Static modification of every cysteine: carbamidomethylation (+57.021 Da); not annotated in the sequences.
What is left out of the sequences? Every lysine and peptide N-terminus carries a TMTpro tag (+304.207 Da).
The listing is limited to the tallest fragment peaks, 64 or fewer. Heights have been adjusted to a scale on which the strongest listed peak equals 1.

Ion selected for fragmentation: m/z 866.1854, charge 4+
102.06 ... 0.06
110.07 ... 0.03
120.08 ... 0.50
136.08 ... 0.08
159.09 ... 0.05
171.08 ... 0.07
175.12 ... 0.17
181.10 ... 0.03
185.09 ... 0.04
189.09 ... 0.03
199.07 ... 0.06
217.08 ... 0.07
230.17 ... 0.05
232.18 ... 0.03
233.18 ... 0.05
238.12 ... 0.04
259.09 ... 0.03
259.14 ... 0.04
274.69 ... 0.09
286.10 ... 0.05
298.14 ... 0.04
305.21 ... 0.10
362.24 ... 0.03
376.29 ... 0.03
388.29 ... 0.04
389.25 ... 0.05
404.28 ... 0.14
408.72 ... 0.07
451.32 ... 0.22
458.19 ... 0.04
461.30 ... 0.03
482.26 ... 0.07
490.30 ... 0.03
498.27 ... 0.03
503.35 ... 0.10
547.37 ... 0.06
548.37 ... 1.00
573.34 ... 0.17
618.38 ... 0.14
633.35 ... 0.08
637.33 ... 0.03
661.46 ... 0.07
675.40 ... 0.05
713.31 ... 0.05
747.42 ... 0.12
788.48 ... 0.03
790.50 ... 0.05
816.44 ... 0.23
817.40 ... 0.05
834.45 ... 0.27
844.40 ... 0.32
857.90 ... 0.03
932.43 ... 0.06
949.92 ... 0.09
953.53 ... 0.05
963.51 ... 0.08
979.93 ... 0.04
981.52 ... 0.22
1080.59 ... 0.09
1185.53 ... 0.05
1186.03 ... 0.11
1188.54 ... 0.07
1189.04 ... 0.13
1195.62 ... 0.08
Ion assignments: 102.06 = immonium E; 120.08 = immonium F; 171.08 = int TS-H2O; 185.09 = int SP; 189.09 = int TS; 199.07 = int ES-H2O; 217.08 = int ES; 259.09 = int EE; 274.69 = y2++; 305.21 = whole tag; 376.29 = a1; 404.28 = b1; 451.32 = y1; 458.19 = int PSSAD; 503.35 = b2; 548.37 = y2; 618.38 = b3; 661.46 = y3; 747.42 = b4; 790.50 = y4; 816.44 = b5-H2O; 834.45 = b5; 953.53 = a6; 963.51 = b6-H2O; 981.52 = b6; 1080.59 = b7; 1195.62 = b8
Proposed peptide: VVDESFVDTSPTGPSSADATTSSEELPK
ID confidence: probable, 90%
Formula: C136[13C]14H239N31[15N]4O57
Theoretical neutral mass: 3460.7230 Da
Explained intensity: 62%
Bond coverage: 12 of 27
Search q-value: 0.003
Protein: DNA-directed RNA polymerase III subunit RPC8 (POLR3H, Q9Y535)
Protein positions: 152-179
Protein's organism: Homo sapiens
Precursor neutral mass: 3460.712 Da

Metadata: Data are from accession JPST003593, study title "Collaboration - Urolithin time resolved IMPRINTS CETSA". This one is from Homo sapiens. Conditions of this sample: strain: HEK293; material: cells; fraction: 2. Proteins were digested with trypsin. Run on Q Exactive, fragmented with HCD.